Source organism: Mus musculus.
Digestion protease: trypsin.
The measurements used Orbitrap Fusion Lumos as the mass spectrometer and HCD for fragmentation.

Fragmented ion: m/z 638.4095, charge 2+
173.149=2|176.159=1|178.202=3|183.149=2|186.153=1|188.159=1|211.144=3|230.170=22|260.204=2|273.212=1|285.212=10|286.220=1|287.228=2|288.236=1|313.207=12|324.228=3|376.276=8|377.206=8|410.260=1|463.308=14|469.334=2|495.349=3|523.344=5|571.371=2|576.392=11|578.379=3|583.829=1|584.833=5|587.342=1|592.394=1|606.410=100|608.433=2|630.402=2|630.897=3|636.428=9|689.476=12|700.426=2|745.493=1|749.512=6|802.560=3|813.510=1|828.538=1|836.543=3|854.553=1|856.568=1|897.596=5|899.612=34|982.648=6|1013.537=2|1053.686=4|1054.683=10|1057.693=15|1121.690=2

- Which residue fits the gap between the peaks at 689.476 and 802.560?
  A residue mass of 113.084, that of leucine or isoleucine (L/I), matches the observed gap of 113.084.

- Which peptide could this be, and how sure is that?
  (tmt)-M(ox)PILISK(tmt) - 99%

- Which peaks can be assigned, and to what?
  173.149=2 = none|176.159=1 = none|178.202=3 = none|183.149=2 = none|186.153=1 = none|188.159=1 = none|211.144=3 = none|230.170=22 = whole tag|260.204=2 = none|273.212=1 = none|285.212=10 = none|286.220=1 = none|287.228=2 = none|288.236=1 = none|313.207=12 = none|324.228=3 = internal-PIL|376.276=8 = y1|377.206=8 = b1|410.260=1 = b2-CH4SO|463.308=14 = y2|469.334=2 = none|495.349=3 = none|523.344=5 = b3-CH4SO|571.371=2 = none|576.392=11 = y3|578.379=3 = none|583.829=1 = none|584.833=5 = none|587.342=1 = b3|592.394=1 = none|606.410=100 = precursor-CH4SO++|608.433=2 = none|630.402=2 = none|630.897=3 = none|636.428=9 = b4-CH4SO|689.476=12 = y4|700.426=2 = b4|745.493=1 = none|749.512=6 = b5-CH4SO|802.560=3 = y5|813.510=1 = b5|828.538=1 = none|836.543=3 = b6-CH4SO|854.553=1 = none|856.568=1 = none|897.596=5 = none|899.612=34 = y6|982.648=6 = none|1013.537=2 = none|1053.686=4 = none|1054.683=10 = none|1057.693=15 = none|1121.690=2 = none

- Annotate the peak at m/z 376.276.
  Peak at m/z 376.276, assigned y1: the last residue (K), charge 1+.